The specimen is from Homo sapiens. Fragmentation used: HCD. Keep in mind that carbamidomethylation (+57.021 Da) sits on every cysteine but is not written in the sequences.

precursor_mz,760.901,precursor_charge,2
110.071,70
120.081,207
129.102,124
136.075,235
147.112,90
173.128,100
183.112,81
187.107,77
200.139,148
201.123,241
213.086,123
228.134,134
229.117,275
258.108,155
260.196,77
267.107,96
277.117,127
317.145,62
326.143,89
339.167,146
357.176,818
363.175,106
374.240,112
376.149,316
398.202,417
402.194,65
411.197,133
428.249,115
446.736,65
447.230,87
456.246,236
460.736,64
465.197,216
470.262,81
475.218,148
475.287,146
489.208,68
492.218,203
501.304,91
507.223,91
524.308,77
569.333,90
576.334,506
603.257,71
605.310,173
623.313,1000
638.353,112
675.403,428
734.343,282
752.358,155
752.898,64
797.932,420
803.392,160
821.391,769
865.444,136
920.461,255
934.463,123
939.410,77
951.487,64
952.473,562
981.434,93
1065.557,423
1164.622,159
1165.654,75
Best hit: VEQVLSLEPQHEL, 99%
Modifications: none; Formula: C67H109N17O23; Theoretical neutral mass: 1519.7882 Da; Bonds covered: 8 of 12
Annotated peaks: 398.202 -> y3, 623.313 -> y5, 752.358 -> y6, 865.444 -> y7, 952.473 -> y8, 1065.557 -> y9, 1164.622 -> y10, 229.117 -> b2, 357.176 -> b3, 456.246 -> b4, 569.333 -> b5, 605.310 -> y5-H2O, 734.343 -> y6-H2O, 934.463 -> y8-H2O, 339.167 -> b3-H2O, 638.353 -> b6-H2O, 201.123 -> a2, 428.249 -> a4, 200.139 -> QV-CO internal, 228.134 -> QV internal, 258.108 -> EQ internal, 267.107 -> HE internal, 363.175 -> PQH internal, 470.262 -> EQVL internal, 492.218 -> EPQH internal, 110.071 -> Imm-H